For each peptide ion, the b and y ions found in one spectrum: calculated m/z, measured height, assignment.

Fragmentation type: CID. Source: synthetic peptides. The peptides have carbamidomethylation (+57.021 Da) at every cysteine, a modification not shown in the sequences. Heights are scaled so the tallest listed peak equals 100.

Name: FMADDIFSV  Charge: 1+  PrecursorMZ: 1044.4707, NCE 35
350.153 3 b3
352.187 2 y3
465.271 21 y4
580.207 24 b5
693.291 90 b6
695.325 3 y6
766.362 10 y7
840.360 100 b7
897.402 3 y8
927.392 78 b8

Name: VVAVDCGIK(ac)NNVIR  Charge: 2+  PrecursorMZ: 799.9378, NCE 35
270.181 10 b3
288.203 18 y2
369.250 9 b4
387.271 11 y3
484.277 14 b5
501.314 29 y4
549.784 1 b10²⁺
558.303 10 y9²⁺
606.806 1 b11²⁺
615.357 77 y5
644.307 13 b6
656.340 6 b12²⁺
665.351 35 y11²⁺
701.329 74 b7
712.882 1 b13²⁺
750.404 4 y13²⁺
785.463 100 y6
814.413 22 b8
898.547 12 y7
955.568 44 y8
984.518 42 b9
1098.561 18 b10
1115.599 51 y9
1212.604 11 b11
1230.626 85 y10
1311.673 25 b12
1329.694 11 y11
1400.731 12 y12
1424.757 34 b13

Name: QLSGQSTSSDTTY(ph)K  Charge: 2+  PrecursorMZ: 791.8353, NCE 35
242.150 3 b2
329.182 5 b3
386.203 4 b4
390.142 15 y2
441.168 3 y7²⁺
491.190 15 y3
491.692 2 y8²⁺
514.262 6 b5
592.238 26 y4
599.237 4 y10²⁺
601.294 4 b6
627.748 22 y11²⁺
671.264 26 y12²⁺
702.342 8 b7
707.265 23 y5
881.329 74 y7
982.377 49 y8
991.433 3 b10
1069.409 100 y9
1092.480 1 b11
1193.528 2 b12
1197.467 1 y10
1254.489 11 y11
1341.521 29 y12
1436.558 4 b13